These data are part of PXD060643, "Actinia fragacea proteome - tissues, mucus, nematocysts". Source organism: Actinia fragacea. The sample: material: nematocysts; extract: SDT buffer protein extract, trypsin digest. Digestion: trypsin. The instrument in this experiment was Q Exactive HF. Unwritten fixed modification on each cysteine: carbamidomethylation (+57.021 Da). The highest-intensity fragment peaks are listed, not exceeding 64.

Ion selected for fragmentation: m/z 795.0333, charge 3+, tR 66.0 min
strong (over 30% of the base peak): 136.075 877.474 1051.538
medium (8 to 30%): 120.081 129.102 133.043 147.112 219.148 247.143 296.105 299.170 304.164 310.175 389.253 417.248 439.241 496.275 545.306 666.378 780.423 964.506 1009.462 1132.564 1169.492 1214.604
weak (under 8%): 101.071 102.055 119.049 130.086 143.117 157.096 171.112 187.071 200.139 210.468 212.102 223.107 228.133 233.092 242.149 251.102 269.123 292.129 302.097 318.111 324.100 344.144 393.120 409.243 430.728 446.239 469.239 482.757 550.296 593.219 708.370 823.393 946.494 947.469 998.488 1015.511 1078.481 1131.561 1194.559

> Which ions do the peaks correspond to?
147.11 y(1) +K; 310.18 y(2) +Y; 409.24 y(3) +V; 496.28 y(4) +S; 666.38 y(6) +GL; 780.42 y(7) +N; 877.47 y(8) +P; 439.24 y(8)(2+); 964.51 y(9) +S; 482.76 y(9)(2+); 1051.54 y(10) +S; 1214.60 y(11) +Y; 247.14 b(2) +VF; 304.16 b(3) +G; 417.25 b(4) +I; 545.31 b(5) +Q; 708.37 b(6) +Y; 823.39 b(7) +D; 1009.46 b(9) +GE; 1169.49 b(10) +C; 129.10 y(1)-H2O; 130.09 y(1)-NH3; 430.73 y(8)-NH3(2+); 946.49 y(9)-H2O; 219.15 a(2); 389.25 a(4); 143.12 internal GI-CO; 171.11 internal GI; 187.07 internal GE; 212.10 internal PN; 223.11 internal YS-CO; 233.09 internal YS-H2O; 242.15 internal IQ; 251.10 internal YS; 269.12 internal PNG; 292.13 internal QY; 296.11 internal CY-CO; 299.17 internal GIQ; 302.10 internal DGE; 324.10 internal CY; 446.24 internal FGIQ; 469.24 internal PNGLS; 101.07 immonium Q; 102.06 immonium E; 120.08 immonium F; 133.04 immonium C(cam); 136.08 immonium Y

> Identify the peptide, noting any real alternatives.
VFGIQYDGECYSSPNGLSVYK (0.99)

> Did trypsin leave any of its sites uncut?
Count: 0.